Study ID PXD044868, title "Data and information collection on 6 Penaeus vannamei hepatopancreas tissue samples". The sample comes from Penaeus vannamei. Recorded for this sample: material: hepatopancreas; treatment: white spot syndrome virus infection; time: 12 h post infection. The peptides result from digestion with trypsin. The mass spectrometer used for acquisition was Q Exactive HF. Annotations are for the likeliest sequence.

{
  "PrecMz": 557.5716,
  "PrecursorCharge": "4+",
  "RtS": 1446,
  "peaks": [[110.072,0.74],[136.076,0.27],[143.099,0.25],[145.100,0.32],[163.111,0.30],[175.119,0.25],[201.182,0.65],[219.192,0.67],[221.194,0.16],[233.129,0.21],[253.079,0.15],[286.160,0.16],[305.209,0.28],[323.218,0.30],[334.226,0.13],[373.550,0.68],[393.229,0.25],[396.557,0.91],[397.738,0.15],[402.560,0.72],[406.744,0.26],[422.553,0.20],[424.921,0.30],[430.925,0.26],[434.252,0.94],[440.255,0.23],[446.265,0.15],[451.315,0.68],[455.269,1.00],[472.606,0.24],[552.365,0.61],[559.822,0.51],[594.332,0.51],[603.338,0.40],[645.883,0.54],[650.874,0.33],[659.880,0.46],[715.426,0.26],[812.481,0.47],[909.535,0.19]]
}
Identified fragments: 110.072 -> Imm-H; 136.076 -> Imm-Y; 286.160 -> b(2)^2+; 305.209 -> whole tag; 373.550 -> b(4)^3+; 397.738 -> y(4)-H2O^2+; 402.560 -> b(5)^3+; 406.744 -> y(4)^2+; 434.252 -> b(1); 440.255 -> b(6)^3+; 446.265 -> y(5)-H2O^2+; 451.315 -> y(1); 455.269 -> y(5)^2+; 472.606 -> b(7)^3+; 552.365 -> y(2); 559.822 -> b(4)^2+; 594.332 -> b(5)-H2O^2+; 603.338 -> b(5)^2+; 650.874 -> b(6)-H2O^2+; 659.880 -> b(6)^2+; 715.426 -> y(3); 812.481 -> y(4); 909.535 -> y(5)
First choice: [iTRAQ8plex]-EHK[iTRAQ8plex]DSLPPYTK[iTRAQ8plex]
ID confidence: high, 90%
Mods: an iTRAQ 8-plex tag on the N-terminus, an iTRAQ 8-plex tag on K3 and an iTRAQ 8-plex tag on K11
Formula: C80[13C]21H163N24[15N]3O28
Calculated mass: 2226.2776 Da
Mass error: -9.1 ppm
Share of listed intensity explained: 64%
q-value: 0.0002
Precursor neutral mass: 2226.257 Da
Residues whose order the peaks leave open: K3-D4